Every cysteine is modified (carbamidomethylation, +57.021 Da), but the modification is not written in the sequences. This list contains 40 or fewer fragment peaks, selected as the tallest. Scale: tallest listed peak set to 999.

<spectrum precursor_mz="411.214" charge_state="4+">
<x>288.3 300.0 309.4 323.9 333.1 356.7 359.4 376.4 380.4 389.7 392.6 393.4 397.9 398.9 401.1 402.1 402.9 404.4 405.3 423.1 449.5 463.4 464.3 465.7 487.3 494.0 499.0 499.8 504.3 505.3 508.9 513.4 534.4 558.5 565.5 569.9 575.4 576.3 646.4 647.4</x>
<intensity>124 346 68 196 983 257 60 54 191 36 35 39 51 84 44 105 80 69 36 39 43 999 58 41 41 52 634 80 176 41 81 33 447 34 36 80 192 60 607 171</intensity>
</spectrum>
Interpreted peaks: 376.4 [y3 +QTK]; 504.3 [y4 +Q]; 575.4 [y5 +A]; 288.3 [y5(2+)]; 646.4 [y6 +A]; 323.9 [y6(2+)]; 463.4 [b8(2+)]; 499.0 [b9(2+) +A]; 333.1 [b9(3+)]; 534.4 [b10(2+) +A]; 356.7 [b10(3+)]; 569.9 [b11(2+) +A]; 380.4 [b11(3+)]; 505.3 [y4 13C]; 576.3 [y5 13C]; 647.4 [y6 13C]
Proposed peptide: KDHISACIAAAQQTK
Match probability: 99%
Elemental formula: C68H116N22O23S
Calculated mass: 1640.8304 Da
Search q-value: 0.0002
Neutral mass: 1640.827 Da
Residues whose order the peaks leave open: K1-I8, Q13-K15

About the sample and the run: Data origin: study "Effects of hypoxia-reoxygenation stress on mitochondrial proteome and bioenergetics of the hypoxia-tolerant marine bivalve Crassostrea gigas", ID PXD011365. Taxon: Magallana gigas. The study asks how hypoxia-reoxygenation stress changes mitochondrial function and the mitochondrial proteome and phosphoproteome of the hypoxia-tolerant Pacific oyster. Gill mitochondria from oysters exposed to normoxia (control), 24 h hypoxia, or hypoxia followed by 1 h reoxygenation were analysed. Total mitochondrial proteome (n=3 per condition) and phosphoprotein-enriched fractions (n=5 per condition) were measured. Sample conditions: material: gill mitochondria; extract: phosphoprotein-enriched mitochondrial proteins. The protease here was trypsin. MS2 resolution: low (0.5 m/z tolerance).